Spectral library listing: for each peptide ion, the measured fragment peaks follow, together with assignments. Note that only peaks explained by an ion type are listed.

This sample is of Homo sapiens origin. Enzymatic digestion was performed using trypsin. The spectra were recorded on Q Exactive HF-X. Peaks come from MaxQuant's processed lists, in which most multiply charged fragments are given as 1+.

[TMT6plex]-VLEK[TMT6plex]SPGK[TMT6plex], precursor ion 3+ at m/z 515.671
peak 102.055 I=10 E immonium
peak 230.171 I=100 tag ion
peak 301.244 I=15 a1
peak 329.240 I=24 b1
peak 376.277 I=24 y1
peak 433.298 I=5 y2
peak 442.324 I=6 b2
peak 530.352 I=25 y3
peak 617.384 I=10 y4
peak 928.626 I=6 b4
peak 974.643 I=7 y5
peak 987.661 I=6 a5
peak 1015.658 I=5 b5
peak 1103.684 I=6 y6
peak 1216.770 I=17 y7
peak 1545.005 I=84 precursor
Probability correct: 99%

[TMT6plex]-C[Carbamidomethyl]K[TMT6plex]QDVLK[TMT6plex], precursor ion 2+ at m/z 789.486
peak 230.171 I=100 tag ion
peak 362.206 I=5 a1
peak 376.277 I=46 y1
peak 390.202 I=9 b1
peak 489.361 I=16 y2
peak 495.777 I=9 b4(2+)
peak 588.430 I=37 y3
peak 703.458 I=7 y4
peak 719.465 I=6 a2
peak 747.460 I=8 b2
peak 875.521 I=8 b3
peak 990.548 I=20 b4
peak 1089.614 I=7 b5
Probability correct: 99%